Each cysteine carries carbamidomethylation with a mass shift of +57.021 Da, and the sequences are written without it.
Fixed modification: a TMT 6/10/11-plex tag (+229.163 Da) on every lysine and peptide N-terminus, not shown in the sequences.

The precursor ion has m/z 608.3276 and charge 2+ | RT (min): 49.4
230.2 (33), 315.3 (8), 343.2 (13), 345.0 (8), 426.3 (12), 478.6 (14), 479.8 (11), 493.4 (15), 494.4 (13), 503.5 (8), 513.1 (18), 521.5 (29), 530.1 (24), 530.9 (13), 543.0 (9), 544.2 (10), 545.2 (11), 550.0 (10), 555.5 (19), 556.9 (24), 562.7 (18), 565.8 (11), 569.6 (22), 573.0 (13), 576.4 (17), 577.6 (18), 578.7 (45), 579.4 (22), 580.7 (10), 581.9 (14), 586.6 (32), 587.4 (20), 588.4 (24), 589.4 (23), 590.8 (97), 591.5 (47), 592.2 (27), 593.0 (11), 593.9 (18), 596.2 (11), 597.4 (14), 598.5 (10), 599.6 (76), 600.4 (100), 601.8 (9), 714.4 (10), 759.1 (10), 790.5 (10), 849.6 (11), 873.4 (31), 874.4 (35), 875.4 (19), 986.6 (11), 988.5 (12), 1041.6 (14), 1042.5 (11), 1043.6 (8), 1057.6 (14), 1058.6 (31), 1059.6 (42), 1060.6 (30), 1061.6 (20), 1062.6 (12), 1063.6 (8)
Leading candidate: ICTVSGHGR (probable, 95%)
Mods: only the fixed ones
Formula: C47[13C]4H87N16[15N]O15S
Theoretical neutral mass: 1214.6393 Da
Share of listed intensity explained: 16%
Bonds covered: 4 of 8
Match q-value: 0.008
From protein: Obscurin-like protein 1 (OBSL1, O75147)
Organism: Homo sapiens
Order not fixed by the main ion series: C2-V4, G6-G8
Peak labels:
230.2 33 unassigned
315.3 8 a1
343.2 13 b1
345.0 8 unassigned
426.3 12 y4
478.6 14 unassigned
479.8 11 unassigned
493.4 15 unassigned
494.4 13 unassigned
503.5 8 unassigned
513.1 18 y5
521.5 29 unassigned
530.1 24 unassigned
530.9 13 unassigned
543.0 9 unassigned
544.2 10 unassigned
545.2 11 unassigned
550.0 10 unassigned
555.5 19 unassigned
556.9 24 unassigned
562.7 18 unassigned
565.8 11 unassigned
569.6 22 unassigned
573.0 13 unassigned
576.4 17 a3
577.6 18 unassigned
578.7 45 unassigned
579.4 22 unassigned
580.7 10 unassigned
581.9 14 unassigned
586.6 32 unassigned
587.4 20 unassigned
588.4 24 unassigned
589.4 23 unassigned
590.8 97 unassigned
591.5 47 unassigned
592.2 27 unassigned
593.0 11 unassigned
593.9 18 unassigned
596.2 11 unassigned
597.4 14 unassigned
598.5 10 unassigned
599.6 76 p-H2O++
600.4 100 unassigned
601.8 9 unassigned
714.4 10 unassigned
759.1 10 unassigned
790.5 10 b5
849.6 11 unassigned
873.4 31 y8
874.4 35 unassigned
875.4 19 unassigned
986.6 11 unassigned
988.5 12 unassigned
1041.6 14 b8
1042.5 11 b8 13C
1043.6 8 unassigned
1057.6 14 unassigned
1058.6 31 unassigned
1059.6 42 unassigned
1060.6 30 unassigned
1061.6 20 unassigned
1062.6 12 unassigned
1063.6 8 unassigned

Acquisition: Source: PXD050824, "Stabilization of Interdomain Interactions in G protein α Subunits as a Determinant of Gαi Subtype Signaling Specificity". This one is from Homo sapiens. Cleavage enzyme: trypsin. Fragmentation by CID; spectra measured on Orbitrap Fusion. The fragment scans are low resolution (about ±0.5 m/z).